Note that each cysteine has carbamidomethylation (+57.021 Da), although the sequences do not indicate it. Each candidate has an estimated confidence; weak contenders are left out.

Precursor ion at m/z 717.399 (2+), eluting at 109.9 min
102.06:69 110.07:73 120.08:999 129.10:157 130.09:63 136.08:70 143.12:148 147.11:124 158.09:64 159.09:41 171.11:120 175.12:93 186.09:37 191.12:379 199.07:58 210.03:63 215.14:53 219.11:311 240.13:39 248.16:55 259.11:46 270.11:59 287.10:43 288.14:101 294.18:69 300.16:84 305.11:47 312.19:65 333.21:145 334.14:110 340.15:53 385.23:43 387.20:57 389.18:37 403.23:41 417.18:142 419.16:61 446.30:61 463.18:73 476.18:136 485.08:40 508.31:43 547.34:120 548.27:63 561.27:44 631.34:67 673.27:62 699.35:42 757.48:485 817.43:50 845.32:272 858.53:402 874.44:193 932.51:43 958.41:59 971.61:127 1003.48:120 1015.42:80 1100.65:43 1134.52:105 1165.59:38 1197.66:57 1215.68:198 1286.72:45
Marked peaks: 102.06 (immonium E), 120.08 (immonium F), 129.10 (y1-H2O), 130.09 (y1-NH3), 147.11 (y1), 191.12 (a2), 215.14 (int(IT)), 219.11 (b2), 294.18 (int(ITP-H2O)), 312.19 (int(ITP)), 333.21 (y3), 334.14 (b3), 446.30 (y4), 463.18 (b4), 547.34 (y5), 757.48 (y7), 858.53 (y8), 971.61 (y9), 1100.65 (y10), 1197.66 (y11-H2O), 1215.68 (y11), 1286.72 (y12)
Leading candidate: FAS(+27.99)EITPITISVK (0.90)
Mods: formylation on S3 | Calculated monoisotopic mass: 1432.7813 Da | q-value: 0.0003 | Species: Mus musculus | Neutral mass: 1432.783 Da

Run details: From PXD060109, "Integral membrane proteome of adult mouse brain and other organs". Source organism: Mus musculus. Proteins were cut into peptides with trypsin.